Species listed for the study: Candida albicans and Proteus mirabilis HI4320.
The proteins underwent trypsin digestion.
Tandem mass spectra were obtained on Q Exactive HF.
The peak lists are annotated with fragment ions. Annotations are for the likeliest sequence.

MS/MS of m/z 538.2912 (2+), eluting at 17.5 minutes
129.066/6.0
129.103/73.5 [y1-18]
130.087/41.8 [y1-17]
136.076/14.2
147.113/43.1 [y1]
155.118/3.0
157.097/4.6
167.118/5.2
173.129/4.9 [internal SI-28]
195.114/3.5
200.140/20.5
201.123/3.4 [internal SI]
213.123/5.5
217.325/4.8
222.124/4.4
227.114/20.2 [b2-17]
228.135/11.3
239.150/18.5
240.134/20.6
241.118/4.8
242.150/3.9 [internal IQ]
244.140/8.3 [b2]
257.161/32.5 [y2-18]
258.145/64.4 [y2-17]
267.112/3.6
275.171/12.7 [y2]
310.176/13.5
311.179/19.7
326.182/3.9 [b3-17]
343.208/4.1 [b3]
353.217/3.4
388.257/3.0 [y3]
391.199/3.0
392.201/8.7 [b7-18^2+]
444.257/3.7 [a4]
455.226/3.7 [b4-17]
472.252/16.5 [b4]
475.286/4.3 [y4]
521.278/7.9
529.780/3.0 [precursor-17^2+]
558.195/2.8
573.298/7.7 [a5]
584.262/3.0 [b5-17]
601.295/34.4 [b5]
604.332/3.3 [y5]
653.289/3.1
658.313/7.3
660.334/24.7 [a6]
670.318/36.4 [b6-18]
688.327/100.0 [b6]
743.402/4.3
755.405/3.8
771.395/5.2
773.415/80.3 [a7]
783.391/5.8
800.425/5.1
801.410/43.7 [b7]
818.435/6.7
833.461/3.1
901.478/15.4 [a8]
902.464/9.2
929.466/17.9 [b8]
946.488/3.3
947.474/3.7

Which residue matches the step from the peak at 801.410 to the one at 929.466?
Subtraction gives 128.056, which matches the residue mass of glutamine (Q) (128.059).

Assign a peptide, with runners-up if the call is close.
SRVEESIQK, probability 99%

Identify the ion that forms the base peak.
The peak at m/z 688.327 is the ion b6, which here means the first 6 residues (SRVEES), charge 1+.

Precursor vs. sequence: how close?
Expected m/z 538.2907; deviation +0.8 ppm.

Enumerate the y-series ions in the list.
y1, y2, y3, y4 and y5.